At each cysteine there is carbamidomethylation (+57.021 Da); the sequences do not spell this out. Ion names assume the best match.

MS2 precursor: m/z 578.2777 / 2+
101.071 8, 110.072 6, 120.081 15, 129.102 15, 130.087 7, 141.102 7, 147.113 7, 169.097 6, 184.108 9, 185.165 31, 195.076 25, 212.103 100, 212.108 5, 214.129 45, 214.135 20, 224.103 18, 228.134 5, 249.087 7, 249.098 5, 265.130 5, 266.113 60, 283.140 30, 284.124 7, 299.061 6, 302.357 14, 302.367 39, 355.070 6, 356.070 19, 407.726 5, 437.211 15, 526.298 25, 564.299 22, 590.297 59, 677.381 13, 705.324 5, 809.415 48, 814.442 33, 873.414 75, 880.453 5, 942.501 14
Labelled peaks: 147.113 (y1), 590.297 (y5), 705.324 (y6), 873.414 (y8), 437.211 (y8^2+), 212.103 (b2), 283.140 (b3), 129.102 (y1-H2O), 130.087 (y1-NH3), 526.298 (y5-CH4SO), 809.415 (y8-CH4SO), 880.453 (y9-CH4SO), 195.076 (b2-NH3), 265.130 (b3-H2O), 266.113 (b3-NH3), 184.108 (a2), 141.102 (int(PA-CO)), 169.097 (int(PA)), 284.124 (int(PAD)), 101.071 (imm. Q)
Peptide candidates:
- NPAPADPM[Oxidation]QAK: 0.99
Modifications: oxidation on M8
Molecular formula: C48H78N14O17S
Precursor mass error: +1.6 ppm
Backbone bonds with an ion: 5 of 10
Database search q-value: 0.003
Source protein: Membrane protein insertase YidC (yidC, Q5ZR81)
Protein positions: 490-500
Protein's organism: Legionella pneumophila
Observed mass: 1154.541 Da
Residues the ladder does not order: N1-P2, P4-A5, P7-A10

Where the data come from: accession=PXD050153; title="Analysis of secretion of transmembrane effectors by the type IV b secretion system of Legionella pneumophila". Organism(s): Legionella pneumophila. The protease used was trypsin. The fragmentation method was HCD, and the measurements were made on Q Exactive.